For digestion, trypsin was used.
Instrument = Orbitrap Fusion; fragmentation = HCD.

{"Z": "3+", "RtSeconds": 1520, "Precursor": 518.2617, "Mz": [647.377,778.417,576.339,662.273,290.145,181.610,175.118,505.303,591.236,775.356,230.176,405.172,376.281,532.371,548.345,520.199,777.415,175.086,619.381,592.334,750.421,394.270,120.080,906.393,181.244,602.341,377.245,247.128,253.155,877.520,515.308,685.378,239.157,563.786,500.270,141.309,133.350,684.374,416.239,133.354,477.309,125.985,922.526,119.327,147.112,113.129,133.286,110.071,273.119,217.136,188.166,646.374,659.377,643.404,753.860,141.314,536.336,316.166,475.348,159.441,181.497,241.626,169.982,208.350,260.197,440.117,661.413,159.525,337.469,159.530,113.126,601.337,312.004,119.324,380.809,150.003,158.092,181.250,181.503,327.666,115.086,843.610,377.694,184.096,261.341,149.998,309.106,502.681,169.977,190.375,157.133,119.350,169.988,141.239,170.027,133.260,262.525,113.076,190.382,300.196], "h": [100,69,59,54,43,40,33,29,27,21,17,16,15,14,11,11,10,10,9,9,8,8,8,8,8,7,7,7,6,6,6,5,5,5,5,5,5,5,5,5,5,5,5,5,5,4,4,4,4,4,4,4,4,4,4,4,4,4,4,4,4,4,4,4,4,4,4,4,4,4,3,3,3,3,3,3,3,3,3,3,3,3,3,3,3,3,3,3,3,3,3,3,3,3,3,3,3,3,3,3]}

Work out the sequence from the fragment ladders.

Neutral mass 1551.763 Da (precursor m/z 518.2617, 3+).

Series: y; read from: C-terminus; start: water plus a proton (19.018):
y1 175.118: +156.100 = R
y2 290.145: +115.027 = D
y3 405.172: +115.027 = D
y4 520.199: +115.027 = D
y5 591.236: +71.037 = A
y6 662.273: +71.037 = A
y7 775.356: +113.083 = L/I
y8 906.393: +131.037 = M
The whole peptide (MH+) lies 646.38 above the last y ion, matching a stretch that the mass alone does not identify

b series read N-terminus first; origin at a proton (1.007):
b? 647.377: +646.370 = a stretch that the mass alone does not identify
b? 778.417: +131.040 = M

These singly charged ions give only part of the sequence: {646.370}MLAADDDR. L = Leu or Ile.

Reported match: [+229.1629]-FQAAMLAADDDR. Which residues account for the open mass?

646.370: [+229.1629]-FQAA, 646.364 by calculation
Peptide mass: 1551.755 Da (calculated).

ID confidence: 99%
Labelled peaks:
| m/z | ion |
|---|---|
| 175.118 | y1 |
| 290.145 | y2 |
| 405.172 | y3 |
| 520.199 | y4 |
| 591.236 | y5 |
| 662.273 | y6 |
| 775.356 | y7 |
| 906.393 | y8 |
| 647.377 | b4 |
| 778.417 | b5 |
| 158.092 | y1-NH3 |
| 273.119 | y2-NH3 |
| 316.166 | internal AML |
| 120.080 | imm(F) |